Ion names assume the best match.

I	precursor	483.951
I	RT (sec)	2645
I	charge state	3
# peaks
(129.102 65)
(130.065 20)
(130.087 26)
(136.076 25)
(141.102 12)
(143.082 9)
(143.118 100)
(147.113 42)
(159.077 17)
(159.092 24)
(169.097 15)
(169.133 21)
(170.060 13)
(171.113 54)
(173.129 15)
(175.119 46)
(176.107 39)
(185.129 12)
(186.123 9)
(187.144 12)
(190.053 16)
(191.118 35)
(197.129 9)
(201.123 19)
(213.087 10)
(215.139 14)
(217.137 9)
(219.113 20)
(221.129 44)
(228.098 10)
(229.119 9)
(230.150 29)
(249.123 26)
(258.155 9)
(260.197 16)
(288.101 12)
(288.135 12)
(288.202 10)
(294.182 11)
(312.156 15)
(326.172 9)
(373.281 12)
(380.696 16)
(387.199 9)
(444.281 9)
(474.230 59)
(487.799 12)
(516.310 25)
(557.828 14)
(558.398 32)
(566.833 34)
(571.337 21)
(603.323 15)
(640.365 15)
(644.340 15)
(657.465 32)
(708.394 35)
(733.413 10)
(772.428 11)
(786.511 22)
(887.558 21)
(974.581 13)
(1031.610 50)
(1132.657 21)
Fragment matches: 129.10 -> y1-H2O | 130.09 -> y1-NH3 | 143.12 -> a2 | 147.11 -> y1 | 171.11 -> b2 | 187.14 -> y3^2 | 260.20 -> y2 | 373.28 -> y3 | 444.28 -> y8^2 | 487.80 -> y9^2 | 516.31 -> y10^2 | 557.83 -> y11-H2O^2 | 558.40 -> y5 | 566.83 -> y11^2 | 640.37 -> y12^2 | 657.47 -> y6 | 786.51 -> y7 | 887.56 -> y8 | 974.58 -> y9 | 1031.61 -> y10 | 1132.66 -> y11
What it could be:
1. VAFTGSTEVGKLIK 99%
Modifications: none; Chemical formula: C66H112N16O20; Calculated mass: 1448.8239 Da; Backbone bonds with an ion: 11 of 13; Protein: Aldehyde dehydrogenase 1A1 (ALDH1A1, P00352); Position in protein: 242-255; Taxon: Homo sapiens; Residues whose order the peaks leave open: V1-A2, G10-K11

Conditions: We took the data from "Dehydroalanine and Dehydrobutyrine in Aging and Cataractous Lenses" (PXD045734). Source species: Homo sapiens. Experimental condition: material: lens fiber cells; extract: urea-insoluble fraction; lens region: cortex. Proteolysis was carried out with trypsin. Instrument: Q Exactive, HCD.